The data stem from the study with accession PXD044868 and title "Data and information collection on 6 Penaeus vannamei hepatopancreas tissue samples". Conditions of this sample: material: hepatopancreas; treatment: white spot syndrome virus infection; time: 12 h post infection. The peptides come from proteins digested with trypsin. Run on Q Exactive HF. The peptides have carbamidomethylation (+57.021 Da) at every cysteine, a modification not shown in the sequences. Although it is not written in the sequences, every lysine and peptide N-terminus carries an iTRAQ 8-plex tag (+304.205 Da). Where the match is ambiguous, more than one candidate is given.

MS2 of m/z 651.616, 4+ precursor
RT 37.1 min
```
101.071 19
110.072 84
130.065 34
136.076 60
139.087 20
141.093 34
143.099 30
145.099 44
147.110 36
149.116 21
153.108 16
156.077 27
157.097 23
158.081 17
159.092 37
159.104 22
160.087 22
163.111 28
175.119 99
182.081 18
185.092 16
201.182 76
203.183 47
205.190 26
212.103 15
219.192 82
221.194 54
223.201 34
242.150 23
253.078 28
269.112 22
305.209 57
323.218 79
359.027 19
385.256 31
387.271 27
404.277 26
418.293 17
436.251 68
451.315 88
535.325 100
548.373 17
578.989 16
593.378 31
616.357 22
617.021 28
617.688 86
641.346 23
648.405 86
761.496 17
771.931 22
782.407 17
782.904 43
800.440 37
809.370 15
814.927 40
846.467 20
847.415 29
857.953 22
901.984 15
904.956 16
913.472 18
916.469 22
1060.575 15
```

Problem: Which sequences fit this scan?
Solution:
  MVIIQDGPQQENEKPLR - 99%

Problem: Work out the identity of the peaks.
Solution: {"y1": 175.119, "y3": 385.256, "y10++": 771.931, "y11++": 800.440, "y12++": 857.953, "b1": 436.251, "b2": 535.325, "b3": 648.405, "b4": 761.496, "y13-NH3++": 913.472, "Imm-Q": 101.071}

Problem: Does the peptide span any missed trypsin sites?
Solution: Zero missed sites.

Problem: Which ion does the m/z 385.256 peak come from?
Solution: The annotation at m/z 385.256 is y3, which stands for the last 3 residues (PLR), charge 1+.

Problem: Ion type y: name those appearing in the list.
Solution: y1, y3, y10, y11 and y12.

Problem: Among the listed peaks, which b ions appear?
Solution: b1, b2, b3 and b4.